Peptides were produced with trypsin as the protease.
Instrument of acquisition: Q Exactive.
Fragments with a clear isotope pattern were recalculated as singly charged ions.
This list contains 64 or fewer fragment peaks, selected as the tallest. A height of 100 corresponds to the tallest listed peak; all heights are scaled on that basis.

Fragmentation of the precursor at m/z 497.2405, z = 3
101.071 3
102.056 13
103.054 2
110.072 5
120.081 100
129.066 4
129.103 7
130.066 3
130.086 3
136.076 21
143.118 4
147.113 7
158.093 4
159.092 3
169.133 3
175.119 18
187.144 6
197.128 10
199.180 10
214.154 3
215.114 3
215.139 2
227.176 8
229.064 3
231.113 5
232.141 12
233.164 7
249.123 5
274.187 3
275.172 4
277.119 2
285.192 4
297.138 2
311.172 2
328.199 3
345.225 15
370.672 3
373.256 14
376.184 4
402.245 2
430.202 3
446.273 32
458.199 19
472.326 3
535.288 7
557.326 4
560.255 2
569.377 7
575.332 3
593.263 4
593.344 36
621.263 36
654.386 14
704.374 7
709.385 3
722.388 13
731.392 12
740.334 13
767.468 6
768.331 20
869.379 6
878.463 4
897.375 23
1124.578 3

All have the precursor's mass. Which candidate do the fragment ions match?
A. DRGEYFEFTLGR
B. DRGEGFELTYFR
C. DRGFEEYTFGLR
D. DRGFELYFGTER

The answer is DRGEYFEFTLGR, option A. How many b and y ions match? 10 for A, 2 for B, 4 for C and 1 for D.

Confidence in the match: 99%
What each peak is:
y1	175.119
y2	232.141
y3	345.225
y4	446.273
y5	593.344
y6	722.388
b4	458.199
b5	621.263
b6	768.331
b7	897.375
y1-NH3	158.093
y2-NH3	215.114
y3-NH3	328.199
y5-H2O	575.332
y6-H2O	704.374
a4	430.202
a6	740.334
a7	869.379
internal TL-CO	187.144
internal TL-H2O	197.128
internal TL	215.139
internal FT-H2O	231.113
internal FT	249.123
internal FE	277.119
E immonium	102.056
F immonium	120.081
Y immonium	136.076